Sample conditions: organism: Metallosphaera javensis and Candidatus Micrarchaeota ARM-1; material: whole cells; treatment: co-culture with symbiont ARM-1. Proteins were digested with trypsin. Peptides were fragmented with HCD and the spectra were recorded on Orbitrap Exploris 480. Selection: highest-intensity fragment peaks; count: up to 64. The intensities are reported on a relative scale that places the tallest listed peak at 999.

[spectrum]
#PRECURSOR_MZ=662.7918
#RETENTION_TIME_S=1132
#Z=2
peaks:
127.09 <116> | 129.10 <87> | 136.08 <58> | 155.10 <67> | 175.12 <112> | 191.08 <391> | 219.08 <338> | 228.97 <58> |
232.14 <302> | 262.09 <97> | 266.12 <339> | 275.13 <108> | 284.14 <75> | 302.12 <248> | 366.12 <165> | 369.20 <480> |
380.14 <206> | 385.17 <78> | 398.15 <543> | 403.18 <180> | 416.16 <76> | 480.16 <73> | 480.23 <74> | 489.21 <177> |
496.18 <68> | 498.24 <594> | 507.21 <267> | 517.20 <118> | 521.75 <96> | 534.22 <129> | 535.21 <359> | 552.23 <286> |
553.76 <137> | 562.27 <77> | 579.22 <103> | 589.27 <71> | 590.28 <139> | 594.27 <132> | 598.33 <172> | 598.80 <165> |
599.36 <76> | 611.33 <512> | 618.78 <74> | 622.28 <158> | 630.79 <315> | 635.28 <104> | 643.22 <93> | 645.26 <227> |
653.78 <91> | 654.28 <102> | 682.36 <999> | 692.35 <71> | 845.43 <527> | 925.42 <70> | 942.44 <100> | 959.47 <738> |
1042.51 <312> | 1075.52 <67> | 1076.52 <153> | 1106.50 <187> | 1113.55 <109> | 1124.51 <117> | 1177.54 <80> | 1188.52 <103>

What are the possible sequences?
M(ox)AM(ox)NYAIEHGR
P(correct): 99%
Lower-ranked matches: none found

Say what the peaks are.
682.36 → y6+
959.47 → y8+
498.24 → y4+
845.43 → y7+
611.33 → y5+
369.20 → y3+
191.08 → a2+
219.08 → b2+
630.79 → parent-CH4SO++
1042.51 → y9-CH4SO+
232.14 → y2+
302.12 → b3-CH4SO+
1106.50 → y9+
366.12 → b3+
553.76 → y9++
175.12 → y1+
579.22 → b5-CH4SO+
654.28 → parent-NH3++
942.44 → y8-NH3+
262.09 → M(ox)N internal
521.75 → y9-CH4SO++
643.22 → b5+
1177.54 → y10+
416.16 → b4-CH4SO+
480.23 → y4-H2O+
480.16 → b4+
589.27 → y10++
496.18 → AM(ox)NY internal
136.08 → immonium Y

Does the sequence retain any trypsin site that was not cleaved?
No site was missed.

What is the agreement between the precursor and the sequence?
The calculated m/z is 662.7923, so the error is -0.7 ppm.